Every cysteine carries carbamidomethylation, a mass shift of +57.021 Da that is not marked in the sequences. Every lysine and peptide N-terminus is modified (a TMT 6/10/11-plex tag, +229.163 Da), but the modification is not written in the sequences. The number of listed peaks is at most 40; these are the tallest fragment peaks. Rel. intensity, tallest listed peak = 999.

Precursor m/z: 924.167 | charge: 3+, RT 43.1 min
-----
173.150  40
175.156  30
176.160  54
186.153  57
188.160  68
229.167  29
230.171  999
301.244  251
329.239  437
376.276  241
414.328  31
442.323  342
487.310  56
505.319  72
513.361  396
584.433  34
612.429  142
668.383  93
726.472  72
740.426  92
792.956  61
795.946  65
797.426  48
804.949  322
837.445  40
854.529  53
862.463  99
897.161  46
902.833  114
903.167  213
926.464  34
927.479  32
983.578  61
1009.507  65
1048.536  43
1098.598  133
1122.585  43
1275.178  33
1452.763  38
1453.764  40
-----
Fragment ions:
| m/z | ion |
|---|---|
| 230.171 | intact tag |
| 329.239 | b1 |
| 513.361 | b3 |
| 442.323 | b2 |
| 301.244 | a1 |
| 376.276 | y1 |
| 903.167 | precursor-64(3+) 13C |
| 612.429 | b4 |
| 1098.598 | b8 |
| 902.833 | precursor-64(3+) |
| 668.383 | y3 |
| 726.472 | b5 |
| 505.319 | y2 |
| 1009.507 | y6-64 |
| 983.578 | b7 |
| 792.956 | b10(2+) |
| 487.310 | y2-18 |
| 854.529 | b6 |
| 797.426 | y4 |
| 1122.585 | y7-64 |
| 926.464 | y5 |
| 584.433 | a4 |
| 414.328 | a2 |
Plausible peptides:
1. VLAVNQEN(+0.98)EKLM(+15.99)EEYEK: firm, 98%
PTMs: deamidation on N8 and oxidation on M12; Elemental formula: C113[13C]12H203N24[15N]3O40S; Theoretical neutral mass: 2769.4715 Da; Share of listed intensity explained: 78%; Bonds covered: 14 of 16; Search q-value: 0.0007; Protein match: Alpha-actinin-3 (Actn3, O88990); Residues: 278-294; Stretches of unproven order: E9-K10, L11-M12

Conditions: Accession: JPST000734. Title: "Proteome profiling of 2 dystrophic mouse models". The sample comes from Mus musculus. Sample details: strain: C57BL/6 background; material: tibialis anterior muscle; health: mixed: healthy and Duchenne muscular dystrophy models; time: 80 weeks of age; multiplexed genotypes: wild type, mdx, mdx52 (3 mice each); fraction: IEF fraction 29. The digesting enzyme was trypsin. Instrument: Q Exactive (fragmentation by HCD).